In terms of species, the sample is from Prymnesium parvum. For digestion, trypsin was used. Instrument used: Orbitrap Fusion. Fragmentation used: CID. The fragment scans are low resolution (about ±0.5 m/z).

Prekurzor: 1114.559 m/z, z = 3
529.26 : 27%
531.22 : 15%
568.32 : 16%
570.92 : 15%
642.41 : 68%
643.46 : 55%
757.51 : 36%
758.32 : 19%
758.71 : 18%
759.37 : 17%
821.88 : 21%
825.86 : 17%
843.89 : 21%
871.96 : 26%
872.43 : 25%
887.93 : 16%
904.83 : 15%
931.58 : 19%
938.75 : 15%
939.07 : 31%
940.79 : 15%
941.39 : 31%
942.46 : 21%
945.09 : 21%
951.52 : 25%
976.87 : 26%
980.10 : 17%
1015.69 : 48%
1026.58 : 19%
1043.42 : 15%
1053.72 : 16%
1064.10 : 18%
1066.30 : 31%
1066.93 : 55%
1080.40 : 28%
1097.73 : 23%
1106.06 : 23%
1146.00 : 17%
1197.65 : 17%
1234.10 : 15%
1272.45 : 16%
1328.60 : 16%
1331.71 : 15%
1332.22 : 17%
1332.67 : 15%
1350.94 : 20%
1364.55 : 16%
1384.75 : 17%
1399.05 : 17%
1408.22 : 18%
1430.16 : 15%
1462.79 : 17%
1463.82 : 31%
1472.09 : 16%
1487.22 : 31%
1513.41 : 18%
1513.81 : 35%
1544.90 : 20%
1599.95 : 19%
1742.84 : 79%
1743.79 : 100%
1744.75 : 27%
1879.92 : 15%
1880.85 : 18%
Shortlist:
1. ALDAPNVGKDAVVLVHPTC(+57.02)GPTQEDDIPGTVR: high
Modifications: carbamidomethylation on C19; Elemental formula: C143H233N41O49S; Calculated monoisotopic mass: 3340.6722 Da; Protein match: sulfate adenylyltransferase (AB1Y20_018687, A0AB34JS56); Residues: 228-259; Measured neutral mass: 3340.655 Da; Order taken from the database: A1-V7, G8-A11, V12-V15, P17-C19, G20-E24, P28-R32
Peak annotations: 1743.79 = y16+i; 1742.84 = y16; 642.41 = y6; 757.51 = y7; 529.26 = y5; 871.96 = y16^2; 872.43 = y8; 1350.94 = b26^2; 1599.95 = b16; 758.32 = y7+i; 931.58 = y17-H2O^2; 1880.85 = y17+i; 1384.75 = y13; 1146.00 = y21^2; 1462.79 = b15; 887.93 = y25^3; 940.79 = y17^2; 938.75 = b27^3; 1879.92 = y17